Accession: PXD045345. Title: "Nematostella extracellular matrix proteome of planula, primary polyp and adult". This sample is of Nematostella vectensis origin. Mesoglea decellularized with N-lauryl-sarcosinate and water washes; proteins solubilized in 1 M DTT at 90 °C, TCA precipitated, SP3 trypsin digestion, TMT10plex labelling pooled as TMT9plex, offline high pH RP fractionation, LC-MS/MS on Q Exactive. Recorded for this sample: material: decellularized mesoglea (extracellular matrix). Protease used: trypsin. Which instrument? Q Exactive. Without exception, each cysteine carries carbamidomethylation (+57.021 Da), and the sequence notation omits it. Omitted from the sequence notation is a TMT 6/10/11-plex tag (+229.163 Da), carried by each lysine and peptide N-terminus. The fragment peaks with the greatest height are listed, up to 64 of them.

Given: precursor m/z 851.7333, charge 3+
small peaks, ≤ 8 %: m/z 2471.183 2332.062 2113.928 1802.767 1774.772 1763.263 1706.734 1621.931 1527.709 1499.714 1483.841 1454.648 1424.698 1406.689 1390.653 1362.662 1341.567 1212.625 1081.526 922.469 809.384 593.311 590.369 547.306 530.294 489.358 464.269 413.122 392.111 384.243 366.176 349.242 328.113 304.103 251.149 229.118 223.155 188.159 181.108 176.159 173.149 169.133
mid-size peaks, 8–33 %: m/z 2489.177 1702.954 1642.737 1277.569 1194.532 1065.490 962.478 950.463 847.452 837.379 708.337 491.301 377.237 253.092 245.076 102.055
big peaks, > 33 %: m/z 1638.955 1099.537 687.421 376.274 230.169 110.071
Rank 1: FSEDEIDEM(+15.99)LHDCPVDK
Estimated confidence: very strong
Precursor mass error: -1.4 ppm
Explained intensity: 79%
Cleavages seen: 16 of 16
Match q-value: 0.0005
Source protein: EF-hand domain-containing protein (NEMVEDRAFT_v1g163008, A7RUX1)
Order not fixed by the main ion series: none
Explained peaks: 376.274 is y1, 491.301 is y2, 590.369 is y3, 687.421 is y4, 847.452 is y5, 962.478 is y6, 1099.537 is y7, 1212.625 is y8, 377.237 is b1, 464.269 is b2, 593.311 is b3, 708.337 is b4, 837.379 is b5, 950.463 is b6, 1065.490 is b7, 1194.532 is b8, 1341.567 is b9, 1454.648 is b10, 1706.734 is b12, 1081.526 is y7-H2O, 1424.698 is y10-CH4SO, 1277.569 is b9-CH4SO, 1390.653 is b10-CH4SO, 1527.709 is b11-CH4SO, 1642.737 is b12-CH4SO, 1802.767 is b13-CH4SO, 2113.928 is b16-CH4SO, 349.242 is a1, 809.384 is a5, 922.469 is a6, 223.155 is int(LH-CO), 229.118 is int(ID), 245.076 is int(ED), 251.149 is int(LH), 253.092 is int(HD), 366.176 is int(LHD), 392.111 is int(DEM(+15.99)), 413.122 is int(HDC), 102.055 is Imm-E, 110.071 is Imm-H, 230.169 is intact tag